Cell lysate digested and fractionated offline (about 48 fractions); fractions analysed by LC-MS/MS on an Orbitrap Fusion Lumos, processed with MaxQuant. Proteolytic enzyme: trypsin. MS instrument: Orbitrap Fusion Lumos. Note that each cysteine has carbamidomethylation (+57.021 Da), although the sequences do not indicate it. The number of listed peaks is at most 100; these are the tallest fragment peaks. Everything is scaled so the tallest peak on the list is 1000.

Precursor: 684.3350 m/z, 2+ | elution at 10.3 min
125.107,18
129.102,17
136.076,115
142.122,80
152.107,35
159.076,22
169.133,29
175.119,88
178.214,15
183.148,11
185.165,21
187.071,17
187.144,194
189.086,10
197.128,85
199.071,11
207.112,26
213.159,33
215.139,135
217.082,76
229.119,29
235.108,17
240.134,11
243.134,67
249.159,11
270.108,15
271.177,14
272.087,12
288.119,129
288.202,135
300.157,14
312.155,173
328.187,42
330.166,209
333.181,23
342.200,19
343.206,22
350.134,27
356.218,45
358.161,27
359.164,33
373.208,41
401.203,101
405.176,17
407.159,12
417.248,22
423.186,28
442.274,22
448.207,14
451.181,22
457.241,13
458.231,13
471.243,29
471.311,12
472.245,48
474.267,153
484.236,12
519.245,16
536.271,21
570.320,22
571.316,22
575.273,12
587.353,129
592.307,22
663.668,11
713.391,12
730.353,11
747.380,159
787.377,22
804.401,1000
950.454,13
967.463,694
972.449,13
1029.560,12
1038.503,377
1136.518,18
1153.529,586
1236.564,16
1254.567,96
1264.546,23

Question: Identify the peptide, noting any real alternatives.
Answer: LTDAYGCLGELR [very high, 99%]

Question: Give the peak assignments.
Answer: 136.08 = Y immonium | 159.08 = internal DA-CO | 175.12 = y1 | 187.07 = internal DA | 187.14 = a2 | 189.09 = internal TD-CO | 197.13 = b2-H2O | 199.07 = internal TD-H2O | 207.11 = internal AY-CO | 215.14 = b2 | 217.08 = internal TD | 235.11 = internal AY | 243.13 = internal EL | 270.11 = internal TDA-H2O | 271.18 = y2-NH3 | 288.12 = internal TDA | 288.20 = y2 | 300.16 = internal LGE | 312.16 = b3-H2O | 330.17 = b3 | 350.13 = internal DAY | 373.21 = a4 | 401.20 = b4 | 407.16 = internal DAYG | 417.25 = y3 | 451.18 = internal TDAY | 457.24 = y4-NH3 | 474.27 = y4 | 484.24 = y8^2 | 570.32 = y5-NH3 | 587.35 = y5 | 730.35 = y6-NH3 | 747.38 = y6 | 787.38 = y7-NH3 | 804.40 = y7 | 967.46 = y8 | 1038.50 = y9 | 1153.53 = y10 | 1236.56 = y11-H2O | 1254.57 = y11

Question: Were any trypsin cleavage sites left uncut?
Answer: Missed cleavages: none.

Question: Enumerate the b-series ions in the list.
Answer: b2, b3 and b4.